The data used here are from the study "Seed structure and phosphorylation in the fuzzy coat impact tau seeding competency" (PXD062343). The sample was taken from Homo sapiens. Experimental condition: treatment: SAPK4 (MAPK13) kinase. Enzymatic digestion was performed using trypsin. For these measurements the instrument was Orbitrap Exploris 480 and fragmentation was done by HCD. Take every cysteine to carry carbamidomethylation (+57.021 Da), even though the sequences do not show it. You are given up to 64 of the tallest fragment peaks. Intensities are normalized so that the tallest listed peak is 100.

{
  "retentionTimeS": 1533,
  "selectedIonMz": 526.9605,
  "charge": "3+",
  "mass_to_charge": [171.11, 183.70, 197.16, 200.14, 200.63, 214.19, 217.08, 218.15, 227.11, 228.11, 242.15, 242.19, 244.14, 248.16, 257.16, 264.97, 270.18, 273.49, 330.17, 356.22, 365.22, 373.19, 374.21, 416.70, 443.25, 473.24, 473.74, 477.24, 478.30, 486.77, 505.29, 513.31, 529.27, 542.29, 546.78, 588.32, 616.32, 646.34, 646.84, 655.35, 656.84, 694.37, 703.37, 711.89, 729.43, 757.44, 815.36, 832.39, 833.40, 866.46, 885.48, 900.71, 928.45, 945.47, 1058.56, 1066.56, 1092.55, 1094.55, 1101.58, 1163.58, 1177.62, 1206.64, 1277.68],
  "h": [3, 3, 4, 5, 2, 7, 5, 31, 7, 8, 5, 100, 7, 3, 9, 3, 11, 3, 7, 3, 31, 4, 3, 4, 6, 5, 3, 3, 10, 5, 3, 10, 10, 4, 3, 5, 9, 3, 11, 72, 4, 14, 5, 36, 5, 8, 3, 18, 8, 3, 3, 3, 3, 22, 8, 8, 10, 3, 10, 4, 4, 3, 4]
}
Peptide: K[+27.9949]LSRPFQSEIFAK
Reliability: 80%
Could also be: [+27.9949]-KLSRPFQSEIFAK (10%)
The doubt is over which residue is modified.
Protein's organism: Homo sapiens | Precursor neutral mass: 1577.860 Da
Peak annotations, taking the likeliest candidate: y2 = 218.15; y3 = 365.22; y4 = 478.30; y6 = 694.37; y9 = 1066.56; y11^2+ = 655.35; y12^2+ = 711.89; b2 = 270.18; b4 = 513.31; b4^2+ = 257.16; b6 = 757.44; b7^2+ = 443.25; b8^2+ = 486.77; y2-H2O = 200.14; y11-H2O^2+ = 646.34; y11-NH3^2+ = 646.84; y12-NH3^2+ = 703.37; b4-H2O^2+ = 248.16; b9-H2O^2+ = 542.29; a2 = 242.19; int(SE) = 217.08; int(SR) = 244.14; int(SEI) = 330.17; int(PFQ) = 373.19; int(SEIF) = 477.24